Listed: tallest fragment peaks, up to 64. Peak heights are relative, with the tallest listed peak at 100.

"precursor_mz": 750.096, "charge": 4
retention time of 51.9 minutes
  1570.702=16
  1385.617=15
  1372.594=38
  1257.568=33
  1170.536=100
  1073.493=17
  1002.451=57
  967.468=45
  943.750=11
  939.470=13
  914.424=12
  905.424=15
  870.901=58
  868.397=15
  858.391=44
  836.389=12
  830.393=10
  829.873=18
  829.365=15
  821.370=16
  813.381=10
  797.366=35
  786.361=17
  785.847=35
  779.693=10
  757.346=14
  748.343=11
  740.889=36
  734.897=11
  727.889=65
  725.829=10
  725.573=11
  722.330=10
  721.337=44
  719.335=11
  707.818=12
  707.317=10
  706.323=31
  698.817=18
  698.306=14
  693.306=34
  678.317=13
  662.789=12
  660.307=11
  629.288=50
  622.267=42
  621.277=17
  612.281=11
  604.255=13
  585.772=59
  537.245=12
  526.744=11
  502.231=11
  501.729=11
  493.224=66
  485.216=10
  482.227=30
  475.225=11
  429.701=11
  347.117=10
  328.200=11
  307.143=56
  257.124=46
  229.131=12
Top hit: VAGGASGSSRHPSMETLDSPAGSHVEWC(cam)K (confidence 0.90)
PTMs: carbamidomethylation on C28
Theoretical neutral mass: 2996.3505 Da
Explained intensity: 59%
Bond coverage: 13 of 28
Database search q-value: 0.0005
Peak labels: [(1170.536, "y10"), (493.224, "y3"), (585.772, "y10(2+)"), (870.901, "b18(2+)"), (1002.451, "y8"), (307.143, "y2"), (629.288, "y11(2+)"), (257.124, "int. AGGA"), (967.468, "b11"), (858.391, "y6"), (721.337, "y5"), (622.267, "y4"), (1372.594, "y12"), (1257.568, "y11"), (706.323, "b15(2+)"), (1073.493, "y9"), (1385.617, "y26(2+)"), (604.255, "y4-H2O"), (939.470, "a11"), (537.245, "y9(2+)"), (914.424, "b19(2+)"), (502.231, "y8(2+) M+1"), (501.729, "y8(2+)"), (429.701, "y6(2+)"), (475.225, "int. METL"), (813.381, "b17(2+)"), (347.117, "int. WC(cam)")]

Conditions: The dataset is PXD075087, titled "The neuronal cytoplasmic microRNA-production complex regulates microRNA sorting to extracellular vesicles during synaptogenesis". The specimen is from Rattus norvegicus. Rat primary neurons lysed at 7DIV, immunoprecipitated with anti-TRBP antibody on protein G beads, on-bead trypsin digestion, C18 cleanup, nanoLC on Q Exactive Plus (140 min gradient, top10 DDA). The sample: material: primary embryonic neurons; time: 7 days in vitro; treatment: TRBP antibody immunoprecipitation. The digestion used trypsin. Data acquired on Q Exactive Plus.